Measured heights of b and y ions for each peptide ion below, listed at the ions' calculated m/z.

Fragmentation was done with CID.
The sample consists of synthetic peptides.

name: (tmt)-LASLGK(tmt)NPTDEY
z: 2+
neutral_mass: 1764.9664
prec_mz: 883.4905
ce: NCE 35
msms:
- {mz: 343.254, abundance: 10, annotation: "b1"}
- {mz: 414.291, abundance: 14, annotation: "b2"}
- {mz: 501.323, abundance: 6, annotation: "b3"}
- {mz: 514.847, abundance: 3, annotation: "b6++"}
- {mz: 571.869, abundance: 14, annotation: "b7++"}
- {mz: 614.407, abundance: 4, annotation: "b4"}
- {mz: 620.395, abundance: 2, annotation: "b8++"}
- {mz: 624.251, abundance: 3, annotation: "y5"}
- {mz: 671.429, abundance: 6, annotation: "b5"}
- {mz: 676.848, abundance: 2, annotation: "y10++"}
- {mz: 728.432, abundance: 100, annotation: "b10++"}
- {mz: 738.294, abundance: 17, annotation: "y6"}
- {mz: 792.953, abundance: 28, annotation: "b11++"}
- {mz: 1028.687, abundance: 3, annotation: "b6"}
- {mz: 1095.552, abundance: 1, annotation: "y7"}
- {mz: 1142.730, abundance: 7, annotation: "b7"}
- {mz: 1152.573, abundance: 7, annotation: "y8"}
- {mz: 1265.657, abundance: 1, annotation: "y9"}
- {mz: 1352.690, abundance: 3, annotation: "y10"}
- {mz: 1423.727, abundance: 4, annotation: "y11"}

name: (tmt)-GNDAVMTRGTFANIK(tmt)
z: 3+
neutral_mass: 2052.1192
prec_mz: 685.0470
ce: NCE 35
msms:
- {mz: 287.192, abundance: 1, annotation: "b1"}
- {mz: 376.276, abundance: 16, annotation: "y1"}
- {mz: 401.235, abundance: 3, annotation: "b2"}
- {mz: 489.360, abundance: 7, annotation: "y2"}
- {mz: 490.292, abundance: 2, annotation: "y7++"}
- {mz: 516.262, abundance: 56, annotation: "b3"}
- {mz: 537.782, abundance: 10, annotation: "b8++"}
- {mz: 566.293, abundance: 1, annotation: "b9++"}
- {mz: 568.343, abundance: 2, annotation: "y8++"}
- {mz: 587.299, abundance: 18, annotation: "b4"}
- {mz: 603.403, abundance: 14, annotation: "y3"}
- {mz: 616.816, abundance: 1, annotation: "b10++"}
- {mz: 618.867, abundance: 3, annotation: "y9++"}
- {mz: 674.440, abundance: 11, annotation: "y4"}
- {mz: 686.367, abundance: 2, annotation: "b5"}
- {mz: 690.351, abundance: 1, annotation: "b11++"}
- {mz: 725.869, abundance: 3, annotation: "b12++"}
- {mz: 733.921, abundance: 3, annotation: "y11++"}
- {mz: 769.440, abundance: 100, annotation: "y12++"}
- {mz: 782.891, abundance: 18, annotation: "b13++"}
- {mz: 817.408, abundance: 11, annotation: "b6"}
- {mz: 821.508, abundance: 7, annotation: "y5"}
- {mz: 826.953, abundance: 4, annotation: "y13++"}
- {mz: 839.433, abundance: 8, annotation: "b14++"}
- {mz: 883.975, abundance: 3, annotation: "y14++"}
- {mz: 918.455, abundance: 4, annotation: "b7"}
- {mz: 922.556, abundance: 3, annotation: "y6"}
- {mz: 979.577, abundance: 13, annotation: "y7"}
- {mz: 1379.694, abundance: 1, annotation: "b11"}

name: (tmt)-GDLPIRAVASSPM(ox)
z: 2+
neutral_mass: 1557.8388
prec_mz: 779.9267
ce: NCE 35
msms:
- {mz: 263.106, abundance: 18, annotation: "y2"}
- {mz: 287.192, abundance: 4, annotation: "b1"}
- {mz: 350.138, abundance: 6, annotation: "y3"}
- {mz: 402.219, abundance: 100, annotation: "b2"}
- {mz: 417.711, abundance: 1, annotation: "y8++"}
- {mz: 437.170, abundance: 2, annotation: "y4"}
- {mz: 441.274, abundance: 6, annotation: "b6++"}
- {mz: 476.793, abundance: 3, annotation: "b7++"}
- {mz: 508.207, abundance: 3, annotation: "y5"}
- {mz: 515.303, abundance: 23, annotation: "b3"}
- {mz: 522.779, abundance: 9, annotation: "y10++"}
- {mz: 526.327, abundance: 15, annotation: "b8++"}
- {mz: 561.845, abundance: 19, annotation: "b9++"}
- {mz: 579.321, abundance: 7, annotation: "y11++"}
- {mz: 605.361, abundance: 17, annotation: "b10++"}
- {mz: 607.276, abundance: 2, annotation: "y6"}
- {mz: 612.355, abundance: 4, annotation: "b4"}
- {mz: 636.834, abundance: 3, annotation: "y12++"}
- {mz: 648.877, abundance: 69, annotation: "b11++"}
- {mz: 678.313, abundance: 4, annotation: "y7"}
- {mz: 697.404, abundance: 24, annotation: "b12++"}
- {mz: 725.440, abundance: 18, annotation: "b5"}
- {mz: 834.414, abundance: 3, annotation: "y8"}
- {mz: 881.541, abundance: 6, annotation: "b6"}
- {mz: 947.498, abundance: 1, annotation: "y9"}
- {mz: 952.578, abundance: 3, annotation: "b7"}
- {mz: 1044.551, abundance: 20, annotation: "y10"}
- {mz: 1051.646, abundance: 14, annotation: "b8"}
- {mz: 1122.683, abundance: 12, annotation: "b9"}
- {mz: 1157.635, abundance: 46, annotation: "y11"}
- {mz: 1209.715, abundance: 9, annotation: "b10"}
- {mz: 1272.662, abundance: 2, annotation: "y12"}
- {mz: 1296.747, abundance: 27, annotation: "b11"}

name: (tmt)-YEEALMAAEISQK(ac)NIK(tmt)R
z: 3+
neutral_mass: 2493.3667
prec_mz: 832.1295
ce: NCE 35
msms:
- {mz: 266.692, abundance: 1, annotation: "y2++"}
- {mz: 323.234, abundance: 2, annotation: "y3++"}
- {mz: 380.256, abundance: 4, annotation: "y4++"}
- {mz: 393.234, abundance: 22, annotation: "b1"}
- {mz: 465.308, abundance: 8, annotation: "y5++"}
- {mz: 522.276, abundance: 41, annotation: "b2"}
- {mz: 529.338, abundance: 8, annotation: "y6++"}
- {mz: 532.377, abundance: 15, annotation: "y2"}
- {mz: 572.854, abundance: 18, annotation: "y7++"}
- {mz: 629.396, abundance: 96, annotation: "y8++"}
- {mz: 645.461, abundance: 13, annotation: "y3"}
- {mz: 651.319, abundance: 74, annotation: "b3"}
- {mz: 693.917, abundance: 13, annotation: "y9++"}
- {mz: 722.356, abundance: 90, annotation: "b4"}
- {mz: 729.435, abundance: 41, annotation: "y10++"}
- {mz: 759.504, abundance: 36, annotation: "y4"}
- {mz: 764.954, abundance: 29, annotation: "y11++"}
- {mz: 835.440, abundance: 76, annotation: "b5"}
- {mz: 868.442, abundance: 16, annotation: "b13++"}
- {mz: 887.016, abundance: 48, annotation: "y13++"}
- {mz: 922.535, abundance: 81, annotation: "y14++"}
- {mz: 925.464, abundance: 6, annotation: "b14++"}
- {mz: 929.609, abundance: 24, annotation: "y5"}
- {mz: 966.480, abundance: 55, annotation: "b6"}
- {mz: 982.006, abundance: 6, annotation: "b15++"}
- {mz: 987.056, abundance: 84, annotation: "y15++"}
- {mz: 1037.517, abundance: 46, annotation: "b7"}
- {mz: 1051.578, abundance: 71, annotation: "y16++"}
- {mz: 1057.668, abundance: 22, annotation: "y6"}
- {mz: 1108.555, abundance: 29, annotation: "b8"}
- {mz: 1144.700, abundance: 56, annotation: "y7"}
- {mz: 1160.635, abundance: 100, annotation: "b16++"}
- {mz: 1237.597, abundance: 46, annotation: "b9"}
- {mz: 1257.784, abundance: 20, annotation: "y8"}
- {mz: 1350.681, abundance: 13, annotation: "b10"}
- {mz: 1386.827, abundance: 14, annotation: "y9"}
- {mz: 1437.713, abundance: 4, annotation: "b11"}
- {mz: 1457.864, abundance: 14, annotation: "y10"}
- {mz: 1528.901, abundance: 8, annotation: "y11"}
- {mz: 1565.772, abundance: 3, annotation: "b12"}
- {mz: 1659.941, abundance: 5, annotation: "y12"}
- {mz: 1735.877, abundance: 2, annotation: "b13"}
- {mz: 1849.920, abundance: 1, annotation: "b14"}
- {mz: 1963.004, abundance: 2, annotation: "b15"}

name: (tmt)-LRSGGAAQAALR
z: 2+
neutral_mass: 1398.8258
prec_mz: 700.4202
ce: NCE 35
msms:
- {mz: 315.190, abundance: 4, annotation: "y6++"}
- {mz: 343.254, abundance: 13, annotation: "b1"}
- {mz: 359.240, abundance: 4, annotation: "y3"}
- {mz: 407.730, abundance: 1, annotation: "y9++"}
- {mz: 421.756, abundance: 1, annotation: "b7++"}
- {mz: 430.277, abundance: 5, annotation: "y4"}
- {mz: 485.785, abundance: 20, annotation: "b8++"}
- {mz: 499.355, abundance: 19, annotation: "b2"}
- {mz: 521.304, abundance: 31, annotation: "b9++"}
- {mz: 529.297, abundance: 12, annotation: "y11++"}
- {mz: 556.822, abundance: 100, annotation: "b10++"}
- {mz: 558.336, abundance: 4, annotation: "y5"}
- {mz: 586.387, abundance: 27, annotation: "b3"}
- {mz: 613.364, abundance: 47, annotation: "b11++"}
- {mz: 629.373, abundance: 5, annotation: "y6"}
- {mz: 643.409, abundance: 3, annotation: "b4"}
- {mz: 757.432, abundance: 5, annotation: "y8"}
- {mz: 771.467, abundance: 4, annotation: "b6"}
- {mz: 814.453, abundance: 23, annotation: "y9"}
- {mz: 842.505, abundance: 12, annotation: "b7"}
- {mz: 901.485, abundance: 47, annotation: "y10"}
- {mz: 970.563, abundance: 12, annotation: "b8"}
- {mz: 1041.600, abundance: 8, annotation: "b9"}
- {mz: 1057.586, abundance: 4, annotation: "y11"}
- {mz: 1112.637, abundance: 16, annotation: "b10"}
- {mz: 1225.721, abundance: 60, annotation: "b11"}

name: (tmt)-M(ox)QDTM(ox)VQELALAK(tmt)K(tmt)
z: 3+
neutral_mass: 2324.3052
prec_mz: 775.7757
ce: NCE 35
msms:
- {mz: 620.291, abundance: 3, annotation: "b3"}
- {mz: 733.534, abundance: 100, annotation: "y2"}
- {mz: 804.571, abundance: 3, annotation: "y3"}
- {mz: 853.518, abundance: 6, annotation: "y11++"}
- {mz: 975.526, abundance: 3, annotation: "b13++"}

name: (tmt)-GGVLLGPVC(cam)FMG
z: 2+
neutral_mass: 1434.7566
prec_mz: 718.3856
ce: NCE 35
msms:
- {mz: 287.192, abundance: 1, annotation: "b1"}
- {mz: 344.213, abundance: 6, annotation: "b2"}
- {mz: 354.148, abundance: 7, annotation: "y3"}
- {mz: 443.282, abundance: 18, annotation: "b3"}
- {mz: 514.179, abundance: 28, annotation: "y4"}
- {mz: 556.366, abundance: 31, annotation: "b4"}
- {mz: 613.247, abundance: 9, annotation: "y5"}
- {mz: 669.450, abundance: 100, annotation: "b5"}
- {mz: 726.471, abundance: 22, annotation: "b6"}
- {mz: 767.321, abundance: 82, annotation: "y7"}
- {mz: 823.524, abundance: 3, annotation: "b7"}
- {mz: 880.406, abundance: 28, annotation: "y8"}
- {mz: 922.592, abundance: 34, annotation: "b8"}
- {mz: 993.490, abundance: 19, annotation: "y9"}
- {mz: 1082.623, abundance: 19, annotation: "b9"}
- {mz: 1149.579, abundance: 1, annotation: "y11"}
- {mz: 1229.691, abundance: 17, annotation: "b10"}

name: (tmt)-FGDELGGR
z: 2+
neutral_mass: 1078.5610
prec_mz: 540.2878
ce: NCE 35
msms:
- {mz: 175.119, abundance: 4, annotation: "y1"}
- {mz: 289.162, abundance: 2, annotation: "y3"}
- {mz: 377.239, abundance: 9, annotation: "b1"}
- {mz: 402.246, abundance: 54, annotation: "y4"}
- {mz: 434.260, abundance: 4, annotation: "b2"}
- {mz: 549.287, abundance: 100, annotation: "b3"}
- {mz: 646.315, abundance: 2, annotation: "y6"}
- {mz: 678.330, abundance: 52, annotation: "b4"}
- {mz: 703.337, abundance: 15, annotation: "y7"}
- {mz: 791.414, abundance: 20, annotation: "b5"}
- {mz: 848.435, abundance: 13, annotation: "b6"}
- {mz: 905.457, abundance: 15, annotation: "b7"}

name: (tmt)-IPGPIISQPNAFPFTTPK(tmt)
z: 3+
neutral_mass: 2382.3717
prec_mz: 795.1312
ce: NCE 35
msms:
- {mz: 343.254, abundance: 28, annotation: "b1"}
- {mz: 376.276, abundance: 10, annotation: "y1"}
- {mz: 411.750, abundance: 2, annotation: "y5++"}
- {mz: 460.276, abundance: 34, annotation: "y6++"}
- {mz: 473.328, abundance: 52, annotation: "y2"}
- {mz: 497.328, abundance: 4, annotation: "b3"}
- {mz: 533.810, abundance: 15, annotation: "y7++"}
- {mz: 569.329, abundance: 1, annotation: "y8++"}
- {mz: 574.376, abundance: 15, annotation: "y3"}
- {mz: 594.381, abundance: 2, annotation: "b4"}
- {mz: 626.350, abundance: 2, annotation: "y9++"}
- {mz: 675.424, abundance: 64, annotation: "y4"}
- {mz: 707.465, abundance: 19, annotation: "b5"}
- {mz: 738.906, abundance: 11, annotation: "y11++"}
- {mz: 782.422, abundance: 4, annotation: "y12++"}
- {mz: 820.549, abundance: 22, annotation: "b6"}
- {mz: 822.492, abundance: 4, annotation: "y5"}
- {mz: 838.964, abundance: 2, annotation: "y13++"}
- {mz: 895.506, abundance: 2, annotation: "y14++"}
- {mz: 907.581, abundance: 4, annotation: "b7"}
- {mz: 919.545, abundance: 100, annotation: "y6"}
- {mz: 944.033, abundance: 2, annotation: "y15++"}
- {mz: 972.543, abundance: 1, annotation: "y16++"}
- {mz: 1021.070, abundance: 3, annotation: "y17++"}
- {mz: 1035.640, abundance: 39, annotation: "b8"}
- {mz: 1066.613, abundance: 8, annotation: "y7"}
- {mz: 1137.651, abundance: 2, annotation: "y8"}
- {mz: 1246.736, abundance: 2, annotation: "b10"}
- {mz: 1317.773, abundance: 6, annotation: "b11"}
- {mz: 1348.746, abundance: 6, annotation: "y10"}
- {mz: 1464.841, abundance: 19, annotation: "b12"}

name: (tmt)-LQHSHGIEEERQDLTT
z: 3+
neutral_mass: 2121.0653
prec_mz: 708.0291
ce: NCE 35
msms:
- {mz: 304.690, abundance: 3, annotation: "b3++"}
- {mz: 334.197, abundance: 3, annotation: "y3"}
- {mz: 343.254, abundance: 6, annotation: "b1"}
- {mz: 416.735, abundance: 20, annotation: "b5++"}
- {mz: 431.717, abundance: 3, annotation: "y7++"}
- {mz: 445.246, abundance: 31, annotation: "b6++"}
- {mz: 471.313, abundance: 23, annotation: "b2"}
- {mz: 496.238, abundance: 3, annotation: "y8++"}
- {mz: 501.788, abundance: 40, annotation: "b7++"}
- {mz: 560.759, abundance: 11, annotation: "y9++"}
- {mz: 566.309, abundance: 57, annotation: "b8++"}
- {mz: 577.283, abundance: 14, annotation: "y5"}
- {mz: 608.372, abundance: 43, annotation: "b3"}
- {mz: 617.302, abundance: 9, annotation: "y10++"}
- {mz: 630.830, abundance: 37, annotation: "b9++"}
- {mz: 645.812, abundance: 17, annotation: "y11++"}
- {mz: 695.404, abundance: 77, annotation: "b4"}
- {mz: 733.384, abundance: 14, annotation: "y6"}
- {mz: 757.858, abundance: 31, annotation: "y13++"}
- {mz: 773.402, abundance: 14, annotation: "b11++"}
- {mz: 832.463, abundance: 9, annotation: "b5"}
- {mz: 837.431, abundance: 17, annotation: "b12++"}
- {mz: 862.427, abundance: 17, annotation: "y7"}
- {mz: 889.484, abundance: 14, annotation: "b6"}
- {mz: 890.416, abundance: 3, annotation: "y15++"}
- {mz: 894.945, abundance: 57, annotation: "b13++"}
- {mz: 951.487, abundance: 100, annotation: "b14++"}
- {mz: 991.469, abundance: 17, annotation: "y8"}
- {mz: 1002.011, abundance: 20, annotation: "b15++"}
- {mz: 1002.568, abundance: 3, annotation: "b7"}
- {mz: 1120.512, abundance: 31, annotation: "y9"}
- {mz: 1233.596, abundance: 9, annotation: "y10"}
- {mz: 1260.653, abundance: 3, annotation: "b9"}
- {mz: 1290.617, abundance: 29, annotation: "y11"}

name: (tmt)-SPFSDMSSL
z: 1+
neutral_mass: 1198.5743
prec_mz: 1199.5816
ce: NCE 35
msms:
- {mz: 561.323, abundance: 10, annotation: "b3"}
- {mz: 639.265, abundance: 3, annotation: "y6"}
- {mz: 648.355, abundance: 9, annotation: "b4"}
- {mz: 763.382, abundance: 100, annotation: "b5"}
- {mz: 883.387, abundance: 33, annotation: "y8"}
- {mz: 894.423, abundance: 31, annotation: "b6"}
- {mz: 981.455, abundance: 38, annotation: "b7"}
- {mz: 1068.487, abundance: 36, annotation: "b8"}